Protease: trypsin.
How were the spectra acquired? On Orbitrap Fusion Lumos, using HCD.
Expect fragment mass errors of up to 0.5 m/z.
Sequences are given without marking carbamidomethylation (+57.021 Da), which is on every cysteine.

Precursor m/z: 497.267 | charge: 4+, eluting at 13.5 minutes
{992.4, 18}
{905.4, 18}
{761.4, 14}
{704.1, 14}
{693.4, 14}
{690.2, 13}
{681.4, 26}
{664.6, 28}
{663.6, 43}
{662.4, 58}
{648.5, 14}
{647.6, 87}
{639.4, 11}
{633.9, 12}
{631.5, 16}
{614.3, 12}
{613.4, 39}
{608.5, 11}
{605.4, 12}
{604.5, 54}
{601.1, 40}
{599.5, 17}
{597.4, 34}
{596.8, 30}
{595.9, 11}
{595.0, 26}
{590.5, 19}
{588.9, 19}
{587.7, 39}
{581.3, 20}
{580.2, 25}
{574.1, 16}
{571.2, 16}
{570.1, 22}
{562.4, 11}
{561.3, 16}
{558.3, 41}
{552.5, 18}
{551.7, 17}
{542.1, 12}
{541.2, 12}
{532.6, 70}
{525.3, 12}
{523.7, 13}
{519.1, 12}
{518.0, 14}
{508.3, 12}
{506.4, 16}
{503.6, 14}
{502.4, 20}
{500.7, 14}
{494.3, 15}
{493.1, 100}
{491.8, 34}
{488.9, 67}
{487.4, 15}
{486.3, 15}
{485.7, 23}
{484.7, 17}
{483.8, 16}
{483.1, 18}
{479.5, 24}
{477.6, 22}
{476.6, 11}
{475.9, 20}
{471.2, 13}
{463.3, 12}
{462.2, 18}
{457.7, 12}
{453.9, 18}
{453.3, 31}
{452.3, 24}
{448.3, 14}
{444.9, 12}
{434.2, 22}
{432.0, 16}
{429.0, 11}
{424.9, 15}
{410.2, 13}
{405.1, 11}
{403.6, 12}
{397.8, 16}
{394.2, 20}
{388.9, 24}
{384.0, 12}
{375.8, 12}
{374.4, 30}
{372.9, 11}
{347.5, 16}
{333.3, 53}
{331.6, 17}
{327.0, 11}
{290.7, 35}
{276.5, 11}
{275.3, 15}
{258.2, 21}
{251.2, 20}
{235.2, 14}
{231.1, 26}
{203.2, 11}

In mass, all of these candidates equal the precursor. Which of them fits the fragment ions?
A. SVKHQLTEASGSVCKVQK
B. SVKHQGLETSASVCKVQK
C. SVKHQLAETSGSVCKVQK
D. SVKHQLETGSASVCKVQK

It is A, SVKHQLTEASGSVCKVQK. Compare the matched b and y ions: 30 for A, 22 for B, 26 for C and 27 for D.

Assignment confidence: 99%
What each peak is: {"precursor-H2O++++": 493.1, "y12++": 647.6, "y10++": 532.6, "y5": 662.4, "b12-H2O++": 604.5, "y15+++": 558.3, "y16+++": 601.1, "b12++": 613.4, "b5++": 290.7, "y3": 374.4, "b5": 580.2, "b4": 452.3, "y4": 502.4, "y9": 992.4, "y2": 275.3, "y6": 761.4, "b6": 693.4, "y13++": 704.1}